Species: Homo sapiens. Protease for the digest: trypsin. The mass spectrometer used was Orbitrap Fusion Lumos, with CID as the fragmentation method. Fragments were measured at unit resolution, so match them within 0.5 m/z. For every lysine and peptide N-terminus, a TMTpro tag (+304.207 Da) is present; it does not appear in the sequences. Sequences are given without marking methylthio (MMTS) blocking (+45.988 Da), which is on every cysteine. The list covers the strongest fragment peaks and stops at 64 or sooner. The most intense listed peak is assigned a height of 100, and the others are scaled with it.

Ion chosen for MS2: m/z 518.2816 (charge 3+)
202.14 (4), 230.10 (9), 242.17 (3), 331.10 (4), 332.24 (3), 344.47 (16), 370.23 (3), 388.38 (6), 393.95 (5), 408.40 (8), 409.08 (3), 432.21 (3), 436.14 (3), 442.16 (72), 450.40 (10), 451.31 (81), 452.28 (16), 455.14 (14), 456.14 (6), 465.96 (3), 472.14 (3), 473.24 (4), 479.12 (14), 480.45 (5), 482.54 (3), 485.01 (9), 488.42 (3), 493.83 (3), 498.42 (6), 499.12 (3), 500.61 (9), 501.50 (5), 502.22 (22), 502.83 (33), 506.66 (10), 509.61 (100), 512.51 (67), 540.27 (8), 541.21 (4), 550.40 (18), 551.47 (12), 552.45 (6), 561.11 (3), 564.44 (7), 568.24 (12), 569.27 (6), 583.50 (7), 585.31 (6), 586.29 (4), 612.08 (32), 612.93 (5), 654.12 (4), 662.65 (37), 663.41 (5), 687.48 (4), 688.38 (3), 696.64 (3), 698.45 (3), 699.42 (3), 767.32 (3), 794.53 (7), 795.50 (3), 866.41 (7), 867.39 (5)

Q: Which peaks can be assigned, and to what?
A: 451.31 (y1); 512.51 (prec-H2O+++); 502.22 (b5++ or y5++); 550.40 (y2); 698.45 (b3)

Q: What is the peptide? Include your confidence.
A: M[Oxidation]VM[Oxidation]CRVK
Est. probability: 95%
Other contenders: none in contention